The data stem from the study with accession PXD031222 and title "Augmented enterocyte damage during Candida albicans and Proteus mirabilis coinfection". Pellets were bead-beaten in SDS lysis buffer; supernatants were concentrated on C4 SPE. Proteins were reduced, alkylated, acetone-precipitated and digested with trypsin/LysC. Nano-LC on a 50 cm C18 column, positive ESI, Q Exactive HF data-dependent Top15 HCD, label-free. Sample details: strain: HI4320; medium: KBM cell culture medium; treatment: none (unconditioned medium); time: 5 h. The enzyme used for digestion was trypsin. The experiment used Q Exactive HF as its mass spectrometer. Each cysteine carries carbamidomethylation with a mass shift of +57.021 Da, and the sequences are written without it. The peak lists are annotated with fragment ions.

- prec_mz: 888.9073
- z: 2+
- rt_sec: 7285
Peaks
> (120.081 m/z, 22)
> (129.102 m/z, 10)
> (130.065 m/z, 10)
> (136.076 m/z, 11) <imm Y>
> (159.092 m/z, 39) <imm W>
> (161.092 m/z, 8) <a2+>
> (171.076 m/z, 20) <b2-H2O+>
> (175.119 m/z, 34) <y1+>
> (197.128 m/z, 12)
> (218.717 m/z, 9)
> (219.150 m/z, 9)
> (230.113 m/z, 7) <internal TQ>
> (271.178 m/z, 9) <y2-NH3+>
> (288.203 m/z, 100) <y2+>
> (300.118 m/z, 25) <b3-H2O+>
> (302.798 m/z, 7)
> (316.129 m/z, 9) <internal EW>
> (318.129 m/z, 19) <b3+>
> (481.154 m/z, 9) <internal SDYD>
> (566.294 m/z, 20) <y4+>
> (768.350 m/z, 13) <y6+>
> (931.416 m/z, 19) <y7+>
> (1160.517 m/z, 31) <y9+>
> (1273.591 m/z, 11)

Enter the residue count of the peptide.
14 amino acid residues.

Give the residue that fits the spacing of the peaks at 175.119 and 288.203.
Subtraction gives 113.084, which matches the residue mass of leucine or isoleucine (L/I) (113.084).

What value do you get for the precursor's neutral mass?
Multiplying (m/z − 1.00728) by 2 gives a neutral mass of 1775.800 Da.

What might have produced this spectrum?
#1 TSEWLTQYSDYDIR (99%)

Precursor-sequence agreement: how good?
Error in ppm: -0.1 (calculated m/z 888.9074).

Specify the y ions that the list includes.
y1, y2, y4, y6, y7 and y9.

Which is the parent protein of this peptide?
Exported protein (PMI2870, B4EZB0, Proteus mirabilis), residues 35 to 48.